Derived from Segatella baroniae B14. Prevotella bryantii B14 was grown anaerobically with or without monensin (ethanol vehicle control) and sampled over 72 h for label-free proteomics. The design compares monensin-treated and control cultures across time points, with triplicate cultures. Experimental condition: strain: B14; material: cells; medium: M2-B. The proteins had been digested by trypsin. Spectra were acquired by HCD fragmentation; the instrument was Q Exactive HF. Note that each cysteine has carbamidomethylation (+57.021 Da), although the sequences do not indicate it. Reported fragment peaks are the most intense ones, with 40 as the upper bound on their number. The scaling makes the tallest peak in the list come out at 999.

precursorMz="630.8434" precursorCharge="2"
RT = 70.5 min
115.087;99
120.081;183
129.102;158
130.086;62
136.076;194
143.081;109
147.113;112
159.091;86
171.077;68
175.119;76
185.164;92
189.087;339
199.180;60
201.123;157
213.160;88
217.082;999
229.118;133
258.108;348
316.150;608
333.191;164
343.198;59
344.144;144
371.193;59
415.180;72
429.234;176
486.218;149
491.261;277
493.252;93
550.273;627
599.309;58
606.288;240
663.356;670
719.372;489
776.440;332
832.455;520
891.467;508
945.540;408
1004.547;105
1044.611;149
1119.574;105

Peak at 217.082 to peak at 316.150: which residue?
The observed gap, 99.068, agrees with the residue mass of valine (V), 99.068.

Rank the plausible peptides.
SEVLILDGTWK
How sure: 99%

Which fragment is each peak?
129.102 → y1-H2O
130.086 → y1-NH3
147.113 → y1
159.091 → Imm-W
185.164 → int. VL-CO
189.087 → a2
201.123 → int. EV-CO
213.160 → int. VL
217.082 → b2
229.118 → int. EV
316.150 → b3
333.191 → y2
429.234 → b4
491.261 → y4
606.288 → y5
719.372 → y6
832.455 → y7
945.540 → y8
1044.611 → y9
Probable co-eluting peptide: AADLDILGGNFR (2+, m/z 631.33): b2 143.081, y1 175.119, b3 258.108, b4 371.193, b5 486.218, y4 493.252, y5 550.273, y6 663.356, y7 776.440, y8 891.467, y9 1004.547, y10 1119.574